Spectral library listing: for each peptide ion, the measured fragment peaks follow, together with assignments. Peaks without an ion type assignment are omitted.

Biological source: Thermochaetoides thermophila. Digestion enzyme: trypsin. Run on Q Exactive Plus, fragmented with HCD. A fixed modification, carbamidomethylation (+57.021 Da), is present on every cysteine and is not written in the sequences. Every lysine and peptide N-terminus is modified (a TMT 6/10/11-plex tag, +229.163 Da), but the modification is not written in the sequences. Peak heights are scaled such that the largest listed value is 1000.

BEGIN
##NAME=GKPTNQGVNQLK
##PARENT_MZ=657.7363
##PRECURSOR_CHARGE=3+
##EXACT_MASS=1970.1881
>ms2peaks
mass=230.170;height=508 cleaved tag, mass=322.727;height=111 b2++, mass=376.274;height=421 y1+, mass=421.779;height=52 b4++, mass=478.800;height=126 b5++, mass=489.359;height=278 y2+, mass=542.829;height=193 b6++, mass=571.338;height=498 b7++
mass=600.393;height=58 y3-NH3+, mass=617.418;height=171 y3+, mass=620.873;height=311 b8++, mass=644.449;height=112 b2+, mass=651.730;height=125 precursor-H2O+++, mass=652.060;height=682 precursor-NH3+++, mass=652.394;height=1000 precursor-NH3+++ M+1, mass=655.374;height=53 y10-H2O++
mass=677.894;height=233 b9++, mass=731.460;height=374 y4+, mass=741.923;height=179 b10++, mass=742.426;height=296 b10++ M+1, mass=798.466;height=72 b11++, mass=798.966;height=93 b11++ M+1, mass=887.551;height=184 y6+, mass=1129.645;height=57 y8+
mass=1240.739;height=50 b8+, mass=1327.749;height=141 y10+
END
Confidence: firm

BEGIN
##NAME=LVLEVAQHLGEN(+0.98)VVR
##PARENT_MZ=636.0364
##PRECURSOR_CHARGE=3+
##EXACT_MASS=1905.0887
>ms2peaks
mass=101.071;height=72 immonium Q, mass=102.054;height=44 immonium E, mass=110.071;height=598 immonium H, mass=175.118;height=191 y1+, mass=200.102;height=44 int(AQ), mass=223.154;height=57 int(HL-CO), mass=230.169;height=123 cleaved tag, mass=251.149;height=71 int(HL)
mass=274.186;height=37 y2+, mass=343.253;height=89 b1+, mass=373.254;height=264 y3+, mass=442.322;height=178 b2+, mass=462.747;height=241 y8++, mass=470.272;height=37 y4-H2O+, mass=488.281;height=221 y4+, mass=517.771;height=43 y9-H2O++
mass=518.266;height=73 y9-NH3++, mass=551.824;height=55 b8-NH3++, mass=555.405;height=184 b3+, mass=560.339;height=240 b8++, mass=611.829;height=41 y11++, mass=616.881;height=84 b9++, mass=617.325;height=77 y5+, mass=630.360;height=173 precursor-NH3+++
mass=645.392;height=53 b10++, mass=656.453;height=48 a4+, mass=674.345;height=1000 y6+, mass=684.447;height=769 b4+, mass=767.424;height=119 b12++, mass=769.418;height=53 y7-H2O+, mass=783.516;height=536 b5+, mass=787.429;height=840 y7+
mass=816.961;height=52 b13++, mass=854.552;height=556 b6+, mass=924.488;height=454 y8+, mass=954.622;height=76 a7+, mass=982.611;height=700 b7+, mass=1035.521;height=85 y9-NH3+, mass=1052.544;height=66 y9+, mass=1123.584;height=93 y10+
END
Confidence: firm

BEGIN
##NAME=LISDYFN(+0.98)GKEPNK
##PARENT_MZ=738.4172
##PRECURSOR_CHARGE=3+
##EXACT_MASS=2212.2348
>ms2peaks
mass=230.169;height=478 cleaved tag, mass=315.258;height=101 a1+, mass=343.253;height=311 b1+, mass=376.274;height=115 y1+, mass=456.336;height=203 b2+, mass=565.848;height=1000 y6++, mass=587.369;height=469 y3+, mass=658.397;height=359 b4+
mass=716.414;height=108 y4+, mass=732.406;height=73 precursor-H2O+++, mass=778.429;height=353 y9++, mass=813.939;height=257 b10++, mass=814.442;height=326 b10++ M+1, mass=835.939;height=83 y10++, mass=879.460;height=293 y11++, mass=936.000;height=150 y12++
mass=936.500;height=268 y12++ M+1, mass=1083.552;height=564 b7+
END
Confidence: firm